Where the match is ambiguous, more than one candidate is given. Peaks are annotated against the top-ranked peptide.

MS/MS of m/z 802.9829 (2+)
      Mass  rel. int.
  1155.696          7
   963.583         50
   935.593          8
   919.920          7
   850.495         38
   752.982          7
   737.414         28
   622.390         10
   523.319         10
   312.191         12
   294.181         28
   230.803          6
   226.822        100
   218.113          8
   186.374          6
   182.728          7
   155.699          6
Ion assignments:
- 218.113: y(2)
- 523.319: b(2)
- 622.390: b(3)
- 737.414: b(4)
- 850.495: b(5)
- 963.583: b(6)
- 1155.696: b(8)-H2O
- 935.593: a(6)
- 294.181: internal-PLT-H2O
- 312.191: internal-PLT
ID: [TMTpro]-FAVDLIPLTLAQ (secure)
PTMs: a TMTpro tag on the N-terminus | Calculated monoisotopic mass: 1603.9510 Da | Matched intensity: 59% | Cleavages seen: 6 of 11 | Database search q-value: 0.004 | Protein's organism: Bdellovibrio bacteriovorus | Order taken from the database: F1-A2, P7-L10, A11-Q12

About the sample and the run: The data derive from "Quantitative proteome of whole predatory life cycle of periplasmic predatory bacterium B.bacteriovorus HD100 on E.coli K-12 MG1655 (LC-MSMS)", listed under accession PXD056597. The sample was obtained from Bdellovibrio bacteriovorus HD100. Sample details: strain: HD100 and K-12 MG1655; material: cell pellet; genotype: wild type; medium: Ca/HEPES buffer. Peptides were produced with trypsin as the protease. Instrument for these spectra: Orbitrap Fusion Lumos.